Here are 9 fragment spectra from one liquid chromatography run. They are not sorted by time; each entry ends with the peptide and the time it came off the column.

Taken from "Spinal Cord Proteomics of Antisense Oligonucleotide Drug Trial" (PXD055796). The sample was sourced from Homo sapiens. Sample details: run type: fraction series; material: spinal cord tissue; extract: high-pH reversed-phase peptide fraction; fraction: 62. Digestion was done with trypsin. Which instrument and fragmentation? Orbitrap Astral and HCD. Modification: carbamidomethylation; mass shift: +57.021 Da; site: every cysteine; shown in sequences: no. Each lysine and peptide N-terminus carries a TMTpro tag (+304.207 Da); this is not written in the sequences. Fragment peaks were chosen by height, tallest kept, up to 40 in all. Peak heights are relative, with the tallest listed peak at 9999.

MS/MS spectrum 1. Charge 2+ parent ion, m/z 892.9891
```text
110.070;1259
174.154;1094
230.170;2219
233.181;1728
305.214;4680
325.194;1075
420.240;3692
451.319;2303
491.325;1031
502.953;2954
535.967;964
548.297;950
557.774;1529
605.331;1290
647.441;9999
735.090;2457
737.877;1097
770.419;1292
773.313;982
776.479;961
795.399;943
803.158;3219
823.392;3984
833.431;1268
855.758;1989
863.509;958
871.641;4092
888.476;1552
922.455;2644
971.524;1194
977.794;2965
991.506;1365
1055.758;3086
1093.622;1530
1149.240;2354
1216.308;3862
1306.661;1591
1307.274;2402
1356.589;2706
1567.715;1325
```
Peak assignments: y1+ (451.319) | y3+ (647.441) | y4+ (776.479) | y5+ (863.509) | y7+ (1093.622) | b1+ (420.240) | b2+ (548.297) | b5+ (823.392) | b6+ (922.455) | a5+ (795.399) | intact tag (305.214)
Leading candidate: N(+0.98)QGSMVSEPVK
Confidence: 0.99
Runners-up: none found
Recorded at 4.0 min

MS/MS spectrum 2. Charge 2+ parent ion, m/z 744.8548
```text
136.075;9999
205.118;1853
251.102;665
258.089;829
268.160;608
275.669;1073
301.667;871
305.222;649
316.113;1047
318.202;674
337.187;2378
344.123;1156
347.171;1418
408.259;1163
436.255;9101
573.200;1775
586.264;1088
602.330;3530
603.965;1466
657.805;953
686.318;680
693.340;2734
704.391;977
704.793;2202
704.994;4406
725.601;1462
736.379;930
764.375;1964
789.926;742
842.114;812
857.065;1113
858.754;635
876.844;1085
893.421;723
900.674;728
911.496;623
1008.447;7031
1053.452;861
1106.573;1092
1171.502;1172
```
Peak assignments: y2+ (205.118) | y3+ (318.202) | y9+ (1053.452) | b1+ (436.255) | b3+ (693.340) | b4+ (764.375) | b5+ (893.421) | b6+ (1008.447) | b7+ (1171.502) | a1+ (408.259) | a4+ (736.379) | PC internal (258.089) | AED internal (316.113) | PCAED internal (573.200) | immonium Y (136.075)
Leading candidate: MPCAEDYLSV
Confidence: 0.99
Runners-up: none found
Recorded at 11.3 min

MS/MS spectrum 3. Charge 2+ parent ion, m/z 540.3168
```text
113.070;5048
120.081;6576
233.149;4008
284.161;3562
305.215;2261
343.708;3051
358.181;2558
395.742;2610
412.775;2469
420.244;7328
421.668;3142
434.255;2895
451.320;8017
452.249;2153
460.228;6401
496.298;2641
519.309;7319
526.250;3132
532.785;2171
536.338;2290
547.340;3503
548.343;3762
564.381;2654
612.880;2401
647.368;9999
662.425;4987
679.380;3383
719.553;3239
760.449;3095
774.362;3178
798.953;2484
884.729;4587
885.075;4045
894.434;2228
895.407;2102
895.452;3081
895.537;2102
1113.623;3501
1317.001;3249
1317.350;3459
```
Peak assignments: y2+ (233.149) | b1+ (420.244) | b2+ (519.309) | b3+ (647.368) | b4+ (760.449) | intact tag (305.215)
Leading candidate: DVQLSTI
Confidence: 0.95
Runners-up: none found
Recorded at 7.9 min

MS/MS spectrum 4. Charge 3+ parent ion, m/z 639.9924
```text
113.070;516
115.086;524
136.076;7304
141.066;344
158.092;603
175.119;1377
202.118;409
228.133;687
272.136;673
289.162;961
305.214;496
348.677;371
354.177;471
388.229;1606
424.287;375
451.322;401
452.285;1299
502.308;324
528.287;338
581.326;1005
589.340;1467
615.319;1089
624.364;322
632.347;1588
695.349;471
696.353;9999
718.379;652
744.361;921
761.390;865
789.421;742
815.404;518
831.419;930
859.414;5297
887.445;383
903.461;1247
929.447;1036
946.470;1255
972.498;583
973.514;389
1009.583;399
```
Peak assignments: y1+ (175.119) | y2+ (289.162) | y3+ (388.229) | y5+ (632.347) | y6+ (761.390) | y8+ (946.470) | b1+ (452.285) | b2+ (581.326) | b3+ (696.353) | b4+ (859.414) | b5+ (972.498) | b11++ (815.404) | y1-NH3+ (158.092) | y2-NH3+ (272.136) | y4-NH3+ (528.287) | y5-NH3+ (615.319) | y6-NH3+ (744.361) | y8-NH3+ (929.447) | a1+ (424.287) | a4+ (831.419) | LN internal (228.133) | immonium Y (136.076) | intact tag (305.214)
Leading candidate: FEDYLNAESR(+0.98)VNR
Confidence: 0.90
Runners-up: none found
Recorded at 7.7 min

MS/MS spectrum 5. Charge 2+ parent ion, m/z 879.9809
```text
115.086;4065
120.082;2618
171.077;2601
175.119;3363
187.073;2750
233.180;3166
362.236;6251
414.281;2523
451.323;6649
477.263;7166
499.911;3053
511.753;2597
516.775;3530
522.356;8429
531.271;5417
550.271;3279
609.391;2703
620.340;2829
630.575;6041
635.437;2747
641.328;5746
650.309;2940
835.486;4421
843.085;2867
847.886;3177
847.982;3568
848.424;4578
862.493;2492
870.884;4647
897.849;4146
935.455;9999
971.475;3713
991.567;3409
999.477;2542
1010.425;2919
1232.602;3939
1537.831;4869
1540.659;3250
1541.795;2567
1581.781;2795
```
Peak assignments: y1+ (451.323) | y2+ (522.356) | y3+ (635.437) | b1+ (362.236) | b2+ (477.263) | y7-CH4SO+ (991.567) | prec-CH4SO++ (847.982)
Leading candidate: GDVQDGM(+15.99)TIAK
Confidence: 0.99
Runners-up: none found
Recorded at 3.0 min

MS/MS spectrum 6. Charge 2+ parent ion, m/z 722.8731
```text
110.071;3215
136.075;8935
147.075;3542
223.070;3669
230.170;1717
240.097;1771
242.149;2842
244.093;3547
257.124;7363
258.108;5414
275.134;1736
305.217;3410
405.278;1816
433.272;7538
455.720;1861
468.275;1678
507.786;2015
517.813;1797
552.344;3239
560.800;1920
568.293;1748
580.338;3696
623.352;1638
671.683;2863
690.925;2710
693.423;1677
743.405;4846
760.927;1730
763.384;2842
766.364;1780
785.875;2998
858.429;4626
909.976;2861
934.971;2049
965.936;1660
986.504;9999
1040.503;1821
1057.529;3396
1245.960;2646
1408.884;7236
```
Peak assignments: y1+ (147.075) | y2+ (275.134) | b1+ (433.272) | b2+ (580.338) | b3+ (743.405) | b4+ (858.429) | b5+ (986.504) | b6+ (1057.529) | y2-H2O+ (257.124) | y2-NH3+ (258.108) | b6-NH3+ (1040.503) | a1+ (405.278) | a2+ (552.344) | LQ internal (242.149) | DQ internal (244.093) | immonium Y (136.075)
Leading candidate: QFYDQALQQ
Confidence: 0.99
Runners-up: none found
Recorded at 6.6 min

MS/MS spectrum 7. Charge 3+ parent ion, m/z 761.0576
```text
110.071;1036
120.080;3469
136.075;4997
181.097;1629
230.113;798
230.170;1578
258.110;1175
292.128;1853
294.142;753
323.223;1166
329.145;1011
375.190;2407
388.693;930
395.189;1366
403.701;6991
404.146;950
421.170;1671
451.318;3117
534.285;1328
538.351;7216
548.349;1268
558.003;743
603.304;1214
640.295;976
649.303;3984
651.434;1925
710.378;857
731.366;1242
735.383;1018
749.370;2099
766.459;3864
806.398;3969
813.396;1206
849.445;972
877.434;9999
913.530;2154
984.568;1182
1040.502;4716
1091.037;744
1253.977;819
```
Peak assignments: y1+ (451.318) | y2+ (538.351) | y3+ (651.434) | y4+ (766.459) | y5+ (913.530) | y6+ (984.568) | b2+ (534.285) | b4+ (749.370) | b5+ (806.398) | b6+ (877.434) | b7+ (1040.502) | b3-H2O+ (603.304) | b4-H2O+ (731.366) | QE-CO internal (230.113) | QE internal (258.110) | YQ internal (292.128) | QEA internal (329.145) | YQE internal (421.170) | immonium F (120.080) | immonium Y (136.075)
Leading candidate: DNSQGAYQEAFDISK
Confidence: 0.99
Runners-up: none found
Recorded at 7.4 min

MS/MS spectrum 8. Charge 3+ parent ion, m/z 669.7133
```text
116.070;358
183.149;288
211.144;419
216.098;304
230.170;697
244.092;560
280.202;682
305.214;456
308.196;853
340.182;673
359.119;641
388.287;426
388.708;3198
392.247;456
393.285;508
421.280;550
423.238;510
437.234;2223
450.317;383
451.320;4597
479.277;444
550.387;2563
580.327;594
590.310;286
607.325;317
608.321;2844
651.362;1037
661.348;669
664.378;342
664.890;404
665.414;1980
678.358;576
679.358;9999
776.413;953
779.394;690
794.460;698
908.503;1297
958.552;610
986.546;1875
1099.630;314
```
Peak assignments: y1+ (451.320) | y2+ (550.387) | y3+ (665.414) | y4+ (794.460) | y5+ (908.503) | y9++ (664.890) | b1+ (392.247) | b2+ (479.277) | b3+ (608.321) | b4+ (679.358) | b5+ (776.413) | b7+ (986.546) | b8+ (1099.630) | b3-H2O+ (590.310) | b4-H2O+ (661.348) | a3+ (580.327) | a4+ (651.362) | a7+ (958.552) | PL-CO internal (183.149) | PL internal (211.144) | NE-CO internal (216.098) | NE internal (244.092) | PPL internal (308.196) | NED internal (359.119) | PPLI internal (421.280) | intact tag (305.214)
Leading candidate: SSEAPPLINEDVK
Confidence: 0.99
Runners-up: none found
Recorded at 6.9 min

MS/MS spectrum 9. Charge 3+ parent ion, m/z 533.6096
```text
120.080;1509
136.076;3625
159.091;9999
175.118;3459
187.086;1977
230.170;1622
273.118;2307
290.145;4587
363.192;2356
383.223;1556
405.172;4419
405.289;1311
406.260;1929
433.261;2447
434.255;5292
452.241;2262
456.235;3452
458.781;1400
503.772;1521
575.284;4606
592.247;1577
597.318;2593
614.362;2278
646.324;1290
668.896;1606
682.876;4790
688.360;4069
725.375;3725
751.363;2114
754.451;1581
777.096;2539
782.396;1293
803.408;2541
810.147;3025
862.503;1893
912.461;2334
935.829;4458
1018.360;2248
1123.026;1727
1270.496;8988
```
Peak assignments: y1+ (175.118) | y2+ (290.145) | y3+ (405.172) | y6+ (688.360) | b1+ (434.255) | b2+ (597.318) | b3+ (725.375) | y2-NH3+ (273.118) | a1+ (406.260) | immonium Y (136.076) | immonium W (159.091)
Leading candidate: EYQWIGLN(+0.98)DR
Confidence: 0.99
Runners-up: none found
Recorded at 8.6 min